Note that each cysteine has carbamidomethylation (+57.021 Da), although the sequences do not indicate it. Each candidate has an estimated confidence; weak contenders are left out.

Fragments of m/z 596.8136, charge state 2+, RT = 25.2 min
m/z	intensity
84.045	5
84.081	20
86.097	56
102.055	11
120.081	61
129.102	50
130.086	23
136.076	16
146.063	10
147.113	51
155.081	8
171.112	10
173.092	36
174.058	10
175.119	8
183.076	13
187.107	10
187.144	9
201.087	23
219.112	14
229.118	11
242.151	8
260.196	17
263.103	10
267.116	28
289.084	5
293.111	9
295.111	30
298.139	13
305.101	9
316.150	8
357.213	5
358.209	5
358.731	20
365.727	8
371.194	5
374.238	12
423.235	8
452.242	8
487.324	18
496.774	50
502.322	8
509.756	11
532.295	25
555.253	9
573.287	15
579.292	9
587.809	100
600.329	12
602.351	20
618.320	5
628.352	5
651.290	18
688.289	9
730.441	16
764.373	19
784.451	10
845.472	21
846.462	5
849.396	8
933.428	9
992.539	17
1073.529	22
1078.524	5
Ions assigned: Imm-E-H2O (84.045); Imm-K-NH3 (84.081); Imm-L/I (86.097); a1 (102.055); Imm-F (120.081); y1-H2O (129.102); y1-NH3 (130.086); y1 (147.113); a2 (173.092); b2-H2O (183.076); b2 (201.087); internal AF (219.112); internal DI (229.118); y2 (260.196); internal FD (263.103); y3-NH3 (357.213); y6++ (365.727); y3 (374.238); y7++ (423.235); y4 (487.324); y8++ (496.774); y9++ (532.295); prec-H2O++ (587.809); y5 (602.351); b6-H2O (688.289); y6 (730.441); y7 (845.472); b8 (933.428); y8 (992.539)
Top hit: EAFDKDINLK (confidence 99%)
PTMs: none
Cleavages seen: 9 of 9
From protein: 6-phosphogluconate dehydrogenase, decarboxylating (PSYICH_LOCUS13550, A0A9P0D8A9)
Observed mass: 1191.613 Da
Stretches of unproven order: none

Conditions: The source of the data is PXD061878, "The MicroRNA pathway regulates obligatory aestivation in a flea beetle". The sample is from Psylliodes chrysocephalus. Sample conditions: material: whole body, adult females (pool of 4). Cleaved with trypsin. Spectra were recorded on Q Exactive using HCD fragmentation.